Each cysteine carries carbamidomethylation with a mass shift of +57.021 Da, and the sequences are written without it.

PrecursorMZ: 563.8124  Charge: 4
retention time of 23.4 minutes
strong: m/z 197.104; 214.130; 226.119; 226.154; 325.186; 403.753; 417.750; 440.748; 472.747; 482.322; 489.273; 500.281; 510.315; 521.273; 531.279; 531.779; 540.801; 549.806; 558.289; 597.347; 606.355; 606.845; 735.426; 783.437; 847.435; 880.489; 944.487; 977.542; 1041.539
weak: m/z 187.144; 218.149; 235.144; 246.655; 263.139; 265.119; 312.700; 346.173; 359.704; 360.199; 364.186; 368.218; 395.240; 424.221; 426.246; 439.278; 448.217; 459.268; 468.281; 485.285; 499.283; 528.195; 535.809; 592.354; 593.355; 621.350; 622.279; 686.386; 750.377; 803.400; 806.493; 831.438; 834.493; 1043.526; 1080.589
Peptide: GRPKAPQVYTIPPPKEQM(ox)AK
Probability correct: 99%
Alternatives: none
Molecular formula: C101H166N28O28S; Intensity explained: 67%; Bond coverage: 13 of 19; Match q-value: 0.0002
Identified fragments: y2 +AK 218.149 | y6 750.377 | y7 +P 847.435 | y7++ 424.221 | y8 +P 944.487 | y8++ 472.747 | y9 +P 1041.539 | y9++ 521.273 | b2 +GR 214.130 | b4 +PK 439.278 | b5 +A 510.315 | b7 +PQ 735.426 | b7++ 368.218 | b8 +V 834.493 | b8++ 417.750 | b9++ +Y 499.283 | b10++ +T 549.806 | b16++ 880.489 | y5-CH4SO 558.289 | y6-CH4SO 686.386 | y7-CH4SO 783.437 | y8-CH4SO++ 440.748 | y9-CH4SO 977.542 | y9-CH4SO++ 489.273 | b2-NH3 197.104 | b5-H2O++ 246.655 | b7-NH3++ 359.704 | b10-H2O 1080.589 | b10-H2O++ 540.801 | b11-H2O++ 597.347 | a5 482.322 | int. PQ 226.119 | int. PK 226.154 | int. VY-CO 235.144 | int. VY 263.139 | int. YT 265.119 | int. PQV 325.186 | int. VYT-H2O 346.173 | int. VYT 364.186

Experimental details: The proteins underwent trypsin digestion. Instrument: Q Exactive, HCD.